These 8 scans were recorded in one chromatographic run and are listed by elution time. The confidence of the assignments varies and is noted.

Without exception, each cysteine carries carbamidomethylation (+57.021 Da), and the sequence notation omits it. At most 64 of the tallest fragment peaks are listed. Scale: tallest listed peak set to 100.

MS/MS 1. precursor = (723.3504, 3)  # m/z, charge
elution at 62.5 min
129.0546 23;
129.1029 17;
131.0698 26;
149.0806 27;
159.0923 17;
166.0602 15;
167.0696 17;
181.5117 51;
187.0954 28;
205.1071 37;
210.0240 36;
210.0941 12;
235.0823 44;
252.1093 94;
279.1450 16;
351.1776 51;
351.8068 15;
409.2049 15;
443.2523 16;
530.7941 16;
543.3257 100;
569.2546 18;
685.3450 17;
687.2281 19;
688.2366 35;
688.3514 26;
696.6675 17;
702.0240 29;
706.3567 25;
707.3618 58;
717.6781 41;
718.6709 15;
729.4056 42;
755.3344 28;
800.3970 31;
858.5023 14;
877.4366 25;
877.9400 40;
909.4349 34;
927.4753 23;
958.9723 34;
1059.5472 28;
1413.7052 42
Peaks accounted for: 543.3257 -> y5, 729.4056 -> y6, 1059.5472 -> y9, 1413.7052 -> y12, 707.3618 -> y12²⁺, 800.3970 -> y13²⁺, 909.4349 -> y15²⁺, 958.9723 -> y16²⁺, 252.1093 -> b2, 351.1776 -> b3, 569.2546 -> b5, 755.3344 -> b6, 877.4366 -> y15-CH4SO²⁺, 235.0823 -> b2-NH3, 717.6781 -> parent-NH3³⁺, 159.0923 -> Imm-W, 877.9400 -> y15-CH4SO²⁺+i
Proposed peptide: NHVAM(ox)WPEQSDKWPTAVR (90%)
Share of listed intensity explained: 55%

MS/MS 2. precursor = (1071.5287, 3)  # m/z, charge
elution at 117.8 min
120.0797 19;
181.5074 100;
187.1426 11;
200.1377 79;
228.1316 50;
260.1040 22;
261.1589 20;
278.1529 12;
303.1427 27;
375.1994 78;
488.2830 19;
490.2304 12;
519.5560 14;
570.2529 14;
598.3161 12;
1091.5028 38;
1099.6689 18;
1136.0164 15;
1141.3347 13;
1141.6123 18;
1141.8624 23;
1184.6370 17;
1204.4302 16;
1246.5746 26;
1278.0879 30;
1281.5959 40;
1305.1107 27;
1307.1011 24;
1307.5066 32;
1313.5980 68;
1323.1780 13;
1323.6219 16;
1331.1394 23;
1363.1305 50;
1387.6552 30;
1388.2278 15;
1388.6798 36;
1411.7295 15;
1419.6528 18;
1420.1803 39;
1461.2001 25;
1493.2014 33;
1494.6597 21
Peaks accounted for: 278.1529 -> y2, 490.2304 -> y4, 1091.5028 -> y8, 1278.0879 -> y21²⁺, 1313.5980 -> y22²⁺, 1363.1305 -> y23²⁺, 1419.6528 -> y24²⁺, 1493.2014 -> y25²⁺, 228.1316 -> b2, 375.1994 -> b3, 488.2830 -> b4, 1099.6689 -> b10, 1281.5959 -> y22-CH4SO²⁺, 1305.1107 -> y22-NH3²⁺, 1331.1394 -> y23-CH4SO²⁺, 200.1377 -> a2, 261.1589 -> int IF, 120.0797 -> Imm-F
Proposed peptide: NIFLVAATLRPETM(ox)FGQTN(deam)CWVRPDMK (85%); alternatively something else (15%)
Share of listed intensity explained: 52%

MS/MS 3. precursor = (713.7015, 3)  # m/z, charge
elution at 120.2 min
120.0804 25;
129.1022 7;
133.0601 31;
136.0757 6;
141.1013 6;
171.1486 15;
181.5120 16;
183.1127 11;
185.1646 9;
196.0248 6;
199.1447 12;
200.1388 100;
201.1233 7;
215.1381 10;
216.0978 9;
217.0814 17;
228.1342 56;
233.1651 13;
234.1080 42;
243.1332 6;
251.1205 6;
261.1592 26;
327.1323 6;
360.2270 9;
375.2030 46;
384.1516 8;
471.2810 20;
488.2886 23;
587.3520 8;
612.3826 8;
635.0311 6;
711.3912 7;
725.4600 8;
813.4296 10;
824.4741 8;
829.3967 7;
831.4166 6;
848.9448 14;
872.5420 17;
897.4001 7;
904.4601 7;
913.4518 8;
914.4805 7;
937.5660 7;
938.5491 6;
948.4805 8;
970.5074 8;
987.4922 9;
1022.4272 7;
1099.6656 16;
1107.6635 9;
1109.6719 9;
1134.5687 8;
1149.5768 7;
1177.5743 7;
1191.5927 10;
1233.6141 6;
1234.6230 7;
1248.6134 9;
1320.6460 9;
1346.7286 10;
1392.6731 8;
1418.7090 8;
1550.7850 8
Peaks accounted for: 133.0601 -> y1, 234.1080 -> y2, 228.1342 -> b2, 375.2030 -> b3, 488.2886 -> b4, 587.3520 -> b5, 1099.6656 -> b10, 216.0978 -> y2-H2O, 217.0814 -> y2-NH3, 1022.4272 -> y9-H2O, 1392.6731 -> y12-H2O, 200.1388 -> a2, 215.1381 -> int TL, 233.1651 -> int IF-CO, 261.1592 -> int IF, 360.2270 -> int FLV, 120.0804 -> Imm-F
Proposed peptide: NIFLVAATLRPETM(ox)FGQTN (90%)
Share of listed intensity explained: 52%

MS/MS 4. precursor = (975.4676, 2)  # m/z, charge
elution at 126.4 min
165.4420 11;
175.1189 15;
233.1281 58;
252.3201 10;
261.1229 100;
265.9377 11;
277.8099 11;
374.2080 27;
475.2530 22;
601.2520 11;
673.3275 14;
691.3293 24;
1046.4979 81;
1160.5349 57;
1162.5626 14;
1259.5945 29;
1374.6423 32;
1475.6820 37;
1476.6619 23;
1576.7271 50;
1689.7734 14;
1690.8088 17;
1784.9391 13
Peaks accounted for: 175.1189 -> y1, 1046.4979 -> y8, 1160.5349 -> y9, 1259.5945 -> y10, 1374.6423 -> y11, 1475.6820 -> y12, 1576.7271 -> y13, 261.1229 -> b2, 374.2080 -> b3, 475.2530 -> b4, 691.3293 -> b6, 673.3275 -> b6-H2O, 233.1281 -> a2
Proposed peptide: (+26)-SFITTDVNPYYDSFVR (85%); alternatively something else (15%)
Share of listed intensity explained: 80%

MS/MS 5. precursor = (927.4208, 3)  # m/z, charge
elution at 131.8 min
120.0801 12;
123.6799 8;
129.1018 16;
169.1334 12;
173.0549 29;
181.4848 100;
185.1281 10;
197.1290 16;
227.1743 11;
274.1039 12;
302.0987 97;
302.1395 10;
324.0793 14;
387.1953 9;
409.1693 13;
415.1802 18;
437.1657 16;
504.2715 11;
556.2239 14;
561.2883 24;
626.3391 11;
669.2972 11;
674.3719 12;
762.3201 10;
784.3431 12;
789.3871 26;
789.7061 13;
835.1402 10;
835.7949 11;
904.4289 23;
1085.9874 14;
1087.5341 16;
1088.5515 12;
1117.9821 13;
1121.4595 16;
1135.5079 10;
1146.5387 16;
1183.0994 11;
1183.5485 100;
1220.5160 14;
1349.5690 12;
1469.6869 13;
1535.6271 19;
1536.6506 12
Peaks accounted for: 504.2715 -> y4, 561.2883 -> y5, 674.3719 -> y6, 789.3871 -> y7, 904.4289 -> y8, 1146.5387 -> y10, 1183.5485 -> y21²⁺, 173.0549 -> b2, 302.0987 -> b3, 415.1802 -> b4, 762.3201 -> b7, 1220.5160 -> b11, 1535.6271 -> b14, 274.1039 -> a3, 169.1334 -> int PV-CO, 197.1290 -> int PV
Proposed peptide: DGELPVEDDIDLSDVELDDLGKDEL, carrying a sodium ion in place of a proton (+21.982 Da) at an undetermined site (90%)

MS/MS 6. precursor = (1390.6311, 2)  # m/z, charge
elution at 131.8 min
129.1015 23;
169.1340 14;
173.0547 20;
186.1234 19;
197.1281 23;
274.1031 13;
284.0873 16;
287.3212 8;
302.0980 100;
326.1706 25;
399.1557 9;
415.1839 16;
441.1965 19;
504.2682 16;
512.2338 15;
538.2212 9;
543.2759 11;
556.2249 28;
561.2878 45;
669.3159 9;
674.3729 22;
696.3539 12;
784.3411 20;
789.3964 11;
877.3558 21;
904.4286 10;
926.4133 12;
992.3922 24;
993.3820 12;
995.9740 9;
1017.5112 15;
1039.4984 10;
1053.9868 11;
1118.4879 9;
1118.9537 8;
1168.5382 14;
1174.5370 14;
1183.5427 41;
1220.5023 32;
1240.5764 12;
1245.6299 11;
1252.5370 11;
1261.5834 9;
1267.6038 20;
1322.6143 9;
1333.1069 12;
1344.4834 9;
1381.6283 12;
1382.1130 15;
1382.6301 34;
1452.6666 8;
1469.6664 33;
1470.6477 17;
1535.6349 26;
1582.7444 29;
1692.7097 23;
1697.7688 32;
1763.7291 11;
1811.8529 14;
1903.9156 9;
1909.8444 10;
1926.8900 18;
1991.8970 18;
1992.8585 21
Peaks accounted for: 504.2682 -> y4, 561.2878 -> y5, 674.3729 -> y6, 789.3964 -> y7, 904.4286 -> y8, 1017.5112 -> y9, 1245.6299 -> y11, 1382.6301 -> y12, 1469.6664 -> y13, 1582.7444 -> y14, 1697.7688 -> y15, 1183.5427 -> y21²⁺, 1333.1069 -> y24²⁺, 173.0547 -> b2, 302.0980 -> b3, 415.1839 -> b4, 512.2338 -> b5, 1535.6349 -> b14, 1763.7291 -> b16, 543.2759 -> y5-H2O, 1174.5370 -> y21-H2O²⁺, 284.0873 -> b3-H2O, 274.1031 -> a3, 1381.6283 -> parent-H2O²⁺, 1382.1130 -> parent-NH3²⁺, 169.1340 -> int PV-CO, 186.1234 -> int GK, 197.1281 -> int PV, 326.1706 -> int PVE, 441.1965 -> int PVED, 556.2249 -> int PVEDD
Proposed peptide: DGELPVEDDIDLSDVELDDLGKDEL, carrying a sodium ion in place of a proton (+21.982 Da) at an undetermined site (90%)

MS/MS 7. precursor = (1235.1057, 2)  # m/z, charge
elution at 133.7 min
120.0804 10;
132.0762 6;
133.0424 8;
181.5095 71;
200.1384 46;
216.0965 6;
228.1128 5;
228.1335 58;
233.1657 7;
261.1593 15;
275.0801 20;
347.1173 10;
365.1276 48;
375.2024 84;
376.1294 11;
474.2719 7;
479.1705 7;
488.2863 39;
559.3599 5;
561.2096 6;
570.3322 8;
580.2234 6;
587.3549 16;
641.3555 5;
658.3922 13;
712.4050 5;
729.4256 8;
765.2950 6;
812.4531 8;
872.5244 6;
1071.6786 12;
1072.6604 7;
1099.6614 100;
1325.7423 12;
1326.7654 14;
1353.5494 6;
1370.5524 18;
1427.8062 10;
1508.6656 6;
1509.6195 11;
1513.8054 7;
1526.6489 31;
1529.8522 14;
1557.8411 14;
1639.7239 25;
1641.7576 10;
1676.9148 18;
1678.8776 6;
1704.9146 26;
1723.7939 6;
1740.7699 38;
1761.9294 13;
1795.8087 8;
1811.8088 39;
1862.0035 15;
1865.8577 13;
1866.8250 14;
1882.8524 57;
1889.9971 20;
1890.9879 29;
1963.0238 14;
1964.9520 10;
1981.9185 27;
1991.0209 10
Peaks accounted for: 365.1276 -> y2, 479.1705 -> y3, 580.2234 -> y4, 765.2950 -> y6, 1370.5524 -> y11, 1526.6489 -> y12, 1639.7239 -> y13, 1740.7699 -> y14, 1811.8088 -> y15, 1882.8524 -> y16, 1981.9185 -> y17, 228.1335 -> b2, 375.2024 -> b3, 488.2863 -> b4, 587.3549 -> b5, 658.3922 -> b6, 729.4256 -> b7, 1099.6614 -> b10, 1325.7423 -> b12, 1557.8411 -> b14, 1704.9146 -> b15, 1761.9294 -> b16, 1889.9971 -> b17, 1991.0209 -> b18, 347.1173 -> y2-H2O, 1509.6195 -> y12-NH3, 570.3322 -> b5-NH3, 712.4050 -> b7-NH3, 200.1384 -> a2, 559.3599 -> a5, 1529.8522 -> a14, 1676.9148 -> a15, 1862.0035 -> a17, 216.0965 -> int TN, 233.1657 -> int IF-CO, 261.1593 -> int IF, 275.0801 -> int NC, 376.1294 -> int TNC, 120.0804 -> Imm-F, 133.0424 -> Imm-C(cam), 1890.9879 -> b17+i
Proposed peptide: NIFLVAATLRPETMFGQTNCW (99%)
Share of listed intensity explained: 79%

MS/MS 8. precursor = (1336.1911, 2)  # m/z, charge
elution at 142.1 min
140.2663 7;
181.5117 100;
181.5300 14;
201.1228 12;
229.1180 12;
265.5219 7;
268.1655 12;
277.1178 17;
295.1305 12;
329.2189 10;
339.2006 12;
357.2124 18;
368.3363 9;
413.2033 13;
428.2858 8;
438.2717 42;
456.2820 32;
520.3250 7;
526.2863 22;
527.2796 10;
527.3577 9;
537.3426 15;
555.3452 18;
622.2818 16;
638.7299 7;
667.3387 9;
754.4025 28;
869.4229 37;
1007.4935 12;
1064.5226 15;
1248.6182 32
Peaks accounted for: 295.1305 -> y2, 1007.4935 -> y10, 1064.5226 -> y11, 1248.6182 -> y13, 456.2820 -> b5, 555.3452 -> b6, 277.1178 -> y2-H2O, 268.1655 -> b3-H2O, 438.2717 -> b5-H2O, 537.3426 -> b6-H2O, 428.2858 -> a5, 527.3577 -> a6, 357.2124 -> int VSIG, 413.2033 -> int PVSE, 526.2863 -> int PVSEL, 527.2796 -> int PAGSLT
Proposed peptide: VVSIGVPVSELLDDPSGPAGSLTSVEF (60%); alternatively something else (40%)

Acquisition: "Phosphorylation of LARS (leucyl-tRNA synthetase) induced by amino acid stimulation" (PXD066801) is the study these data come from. Organism: Homo sapiens. Sample details: strain: HEK293T; material: cells; genotype: overexpression of FLAG-tagged LARS; extract: anti-FLAG affinity purification, in-gel digest of LARS band. Protease: trypsin. The peptides were measured on Orbitrap Eclipse.